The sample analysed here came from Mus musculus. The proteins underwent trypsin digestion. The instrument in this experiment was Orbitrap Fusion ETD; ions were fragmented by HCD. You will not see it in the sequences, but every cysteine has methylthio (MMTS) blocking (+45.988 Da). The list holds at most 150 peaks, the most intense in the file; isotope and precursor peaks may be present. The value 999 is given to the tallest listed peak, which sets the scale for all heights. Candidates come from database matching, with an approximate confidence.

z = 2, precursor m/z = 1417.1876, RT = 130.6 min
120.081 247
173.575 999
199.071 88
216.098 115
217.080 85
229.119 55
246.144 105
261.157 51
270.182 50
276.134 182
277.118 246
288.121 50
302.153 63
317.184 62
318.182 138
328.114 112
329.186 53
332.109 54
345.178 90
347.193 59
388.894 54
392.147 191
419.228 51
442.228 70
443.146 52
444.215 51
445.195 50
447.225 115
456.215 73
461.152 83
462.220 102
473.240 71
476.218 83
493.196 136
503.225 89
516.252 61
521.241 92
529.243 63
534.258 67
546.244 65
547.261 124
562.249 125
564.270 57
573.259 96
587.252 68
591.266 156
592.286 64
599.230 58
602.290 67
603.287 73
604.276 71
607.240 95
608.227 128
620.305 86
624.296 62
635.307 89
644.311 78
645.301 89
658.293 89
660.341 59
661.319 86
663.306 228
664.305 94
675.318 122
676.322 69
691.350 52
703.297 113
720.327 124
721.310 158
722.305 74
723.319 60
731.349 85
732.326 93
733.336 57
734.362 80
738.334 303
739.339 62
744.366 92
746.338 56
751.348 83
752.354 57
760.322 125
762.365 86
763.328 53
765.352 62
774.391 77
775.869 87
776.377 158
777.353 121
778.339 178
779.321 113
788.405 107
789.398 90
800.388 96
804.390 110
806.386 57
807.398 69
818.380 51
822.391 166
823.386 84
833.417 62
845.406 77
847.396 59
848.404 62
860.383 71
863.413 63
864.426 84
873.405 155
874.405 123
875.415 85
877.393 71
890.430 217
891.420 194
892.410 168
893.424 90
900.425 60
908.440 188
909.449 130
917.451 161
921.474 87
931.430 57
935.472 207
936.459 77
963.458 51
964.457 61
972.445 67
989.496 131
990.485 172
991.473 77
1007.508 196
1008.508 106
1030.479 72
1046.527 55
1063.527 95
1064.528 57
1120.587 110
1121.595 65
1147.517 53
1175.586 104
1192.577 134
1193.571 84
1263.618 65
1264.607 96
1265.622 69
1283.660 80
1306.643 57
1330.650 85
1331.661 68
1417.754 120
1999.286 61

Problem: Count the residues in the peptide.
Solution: 26 residues long.

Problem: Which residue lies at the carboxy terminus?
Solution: Leucine or isoleucine [L/I].

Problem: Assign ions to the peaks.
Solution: Imm-F at 120.081, y2-NH3+ at 229.119, y2+ at 246.144, internal LVG at 270.182, b2+ at 276.134, internal EAS at 288.121, internal AVM at 302.153, internal GLF at 318.182, y3-H2O+ at 329.186, internal SSAV at 345.178, y3+ at 347.193, internal FED at 392.147, y4-H2O+ at 444.215, y4-NH3+ at 445.195, internal GLFE at 447.225, y4+ at 462.220, internal FEDT at 493.196, b5-H2O+ at 503.225, b5+ at 521.241, y5-H2O+ at 573.259, y5+ at 591.266, b6-H2O+ at 602.290, b6-NH3+ at 603.287, b6+ at 620.305, y6-H2O+ at 720.327, y6-NH3+ at 721.310, y6+ at 738.334, y6+ 13C at 739.339, b7+ at 751.348, b7+ 13C at 752.354, b8-H2O+ at 804.390, b8+ at 822.391, y7-H2O+ at 833.417, y8-H2O+ at 890.430, y8-NH3+ at 891.420, y8+ at 908.440, y8+ 13C at 909.449, b9-H2O+ at 917.451, b9+ at 935.472, y9-H2O+ at 989.496, y9-NH3+ at 990.485, y9+ at 1007.508, y9+ 13C at 1008.508, b10+ at 1063.527, b10+ 13C at 1064.528, y10+ at 1120.587, y10+ 13C at 1121.595, b11+ at 1192.577, b11+ 13C at 1193.571, b12+ at 1263.618, y11+ at 1283.660

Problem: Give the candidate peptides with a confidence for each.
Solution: FQSSAVMALQEASEAYLVGLFEDTNL 99%

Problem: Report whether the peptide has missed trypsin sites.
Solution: No site was missed.